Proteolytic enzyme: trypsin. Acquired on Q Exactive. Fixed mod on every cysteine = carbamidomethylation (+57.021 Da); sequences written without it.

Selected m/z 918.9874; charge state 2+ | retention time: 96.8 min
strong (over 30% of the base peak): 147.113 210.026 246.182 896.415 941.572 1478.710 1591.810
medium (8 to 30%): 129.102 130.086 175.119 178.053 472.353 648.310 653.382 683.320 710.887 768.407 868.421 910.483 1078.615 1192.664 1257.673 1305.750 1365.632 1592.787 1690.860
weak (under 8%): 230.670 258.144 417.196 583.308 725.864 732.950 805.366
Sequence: TSLDDINHPVTGDLLVK
How sure: 0.99
Next best: none in contention
Modifications: none | Formula: C80H133N21O28 | Explained intensity: 78% | Bonds covered: 10 of 16 | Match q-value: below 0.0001 | Precursor neutral mass: 1835.960 Da | Residues the ladder does not order: T1-L3, P9-D13
Annotation: y1+ at 147.113, y2+ at 246.182, y4+ at 472.353, y9+ at 941.572, y10+ at 1078.615, y11+ at 1192.664, y12+ at 1305.750, y12++ at 653.382, y13++ at 710.887, y14++ at 768.407, b4+ at 417.196, b8+ at 896.415, b13+ at 1365.632, b13++ at 683.320, b14+ at 1478.710, b15+ at 1591.810, b16+ at 1690.860, y1-H2O+ at 129.102, y1-NH3+ at 130.086, a8+ at 868.421, precursor-NH3++ at 910.483, VTG internal at 258.144, PVTGDL internal at 583.308